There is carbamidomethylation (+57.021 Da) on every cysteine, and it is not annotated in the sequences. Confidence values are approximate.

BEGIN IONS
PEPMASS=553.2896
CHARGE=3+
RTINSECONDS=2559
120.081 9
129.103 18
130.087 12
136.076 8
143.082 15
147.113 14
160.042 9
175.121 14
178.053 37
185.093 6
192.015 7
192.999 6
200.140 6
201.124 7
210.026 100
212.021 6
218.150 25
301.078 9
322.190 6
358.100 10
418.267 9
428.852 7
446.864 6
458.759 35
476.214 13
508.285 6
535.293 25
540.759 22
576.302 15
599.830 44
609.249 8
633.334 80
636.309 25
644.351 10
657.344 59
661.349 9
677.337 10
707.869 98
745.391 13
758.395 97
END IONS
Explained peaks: {"147.113": "y1", "218.150": "y2", "418.267": "y4", "599.830": "y10++", "657.344": "y11++", "707.869": "y12++", "758.395": "y13++", "143.082": "b2", "129.103": "y1-H2O", "130.087": "y1-NH3", "200.140": "y2-H2O", "201.124": "y2-NH3", "120.081": "immonium F", "136.076": "immonium Y"}
Peptide matches:
  AATTDFDRYKATVAK	99%
Modifications: none
Molecular formula: C73H116N20O24
Theoretical neutral mass: 1656.8471 Da
Intensity explained: 46%
Observed mass: 1656.847 Da

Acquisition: Sampled organism(s): Chlamydomonas reinhardtii. Conditions of this sample: material: isolated lipid droplets; treatment: nitrogen starvation; genotype: abhd1-1 knockout. Digestion: trypsin. Mass spectrometer used: Q Exactive HF.